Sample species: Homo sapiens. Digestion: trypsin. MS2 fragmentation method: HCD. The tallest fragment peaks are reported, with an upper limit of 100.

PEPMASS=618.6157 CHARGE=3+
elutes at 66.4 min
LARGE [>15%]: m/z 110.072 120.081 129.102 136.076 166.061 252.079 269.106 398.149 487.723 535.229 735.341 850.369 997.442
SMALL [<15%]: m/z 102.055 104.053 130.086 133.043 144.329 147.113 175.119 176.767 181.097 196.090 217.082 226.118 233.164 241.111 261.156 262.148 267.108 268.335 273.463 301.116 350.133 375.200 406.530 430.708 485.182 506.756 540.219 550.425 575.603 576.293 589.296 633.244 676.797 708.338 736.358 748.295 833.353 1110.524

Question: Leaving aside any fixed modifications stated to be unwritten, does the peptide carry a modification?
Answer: Affirmative: carbamidomethylation on C12.

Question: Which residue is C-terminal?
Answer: The residue is lysine (K).

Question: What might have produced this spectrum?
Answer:
1. MHESMKLFDSIC[Carbamidomethyl]NNK (99%)

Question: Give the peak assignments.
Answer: y1 at 147.113; y2 at 261.156; y3 at 375.200; y4 at 535.229; y6 at 735.341; y7 at 850.369; y8 at 997.442; y9 at 1110.524; b2 at 269.106; b3 at 398.149; b4 at 485.182; y1-H2O at 129.102; y1-NH3 at 130.086; y7-NH3 at 833.353; a2 at 241.111; int ES at 217.082; int HE at 267.108; int FDS at 350.133; imm(E) at 102.055; imm(M) at 104.053; imm(H) at 110.072; imm(F) at 120.081; imm(C(cam)) at 133.043

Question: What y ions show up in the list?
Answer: y1, y2, y3, y4, y6, y7, y8 and y9.

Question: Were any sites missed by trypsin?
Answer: 1 left uncut: after K6.

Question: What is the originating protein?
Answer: Guanine nucleotide-binding protein G(i) subunit alpha-3 (GNAI3, P08754), residues 243 to 257; it is shared, with other genes numbering 2.